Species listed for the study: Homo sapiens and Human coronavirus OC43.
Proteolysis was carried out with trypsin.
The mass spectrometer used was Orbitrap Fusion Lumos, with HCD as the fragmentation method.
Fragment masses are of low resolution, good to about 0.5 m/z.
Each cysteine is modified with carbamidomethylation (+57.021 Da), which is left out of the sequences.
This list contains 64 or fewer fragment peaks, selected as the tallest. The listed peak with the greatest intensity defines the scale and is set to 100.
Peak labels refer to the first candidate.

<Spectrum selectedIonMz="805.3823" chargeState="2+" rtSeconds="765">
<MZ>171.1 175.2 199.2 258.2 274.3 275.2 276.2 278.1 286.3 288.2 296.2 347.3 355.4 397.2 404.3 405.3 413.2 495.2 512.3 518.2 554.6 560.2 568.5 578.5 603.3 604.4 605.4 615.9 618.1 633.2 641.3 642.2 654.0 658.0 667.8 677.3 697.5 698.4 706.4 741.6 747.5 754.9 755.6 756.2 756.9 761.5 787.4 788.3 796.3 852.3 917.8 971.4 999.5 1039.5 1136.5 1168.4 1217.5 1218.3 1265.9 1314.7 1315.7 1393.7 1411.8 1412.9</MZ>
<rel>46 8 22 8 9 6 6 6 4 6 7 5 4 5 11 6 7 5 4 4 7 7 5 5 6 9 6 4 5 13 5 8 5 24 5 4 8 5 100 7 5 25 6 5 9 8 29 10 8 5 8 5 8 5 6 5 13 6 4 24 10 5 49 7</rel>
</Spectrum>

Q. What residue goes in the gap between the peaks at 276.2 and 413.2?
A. It works out to 137.0, which fits histidine (H) (residue mass 137.1).

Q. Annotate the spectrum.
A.
y_12++ 706.4
y_12+ 1411.8
a_2+ 171.1
y_13++ 754.9
y_11+ 1314.7
y_11++ 658.0
b_2+ 199.2
y_10+ 1217.5
y_11+ iso1 1315.7
y_7+ 917.8
y_2-H2O+ 258.2
y_12+ iso1 1412.9
y_3+ 413.2
b_3+ 296.2
y_2+ 276.2
b_3-H2O+ 278.1
y_10+ iso1 1218.3
y_12-H2O+ 1393.7
b_6+ 578.5

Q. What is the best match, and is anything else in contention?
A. TPPPGQDTQQFHEK (99%)

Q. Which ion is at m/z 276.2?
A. That peak, m/z 276.2, is y_2+: the last 2 residues (EK), charge 1+.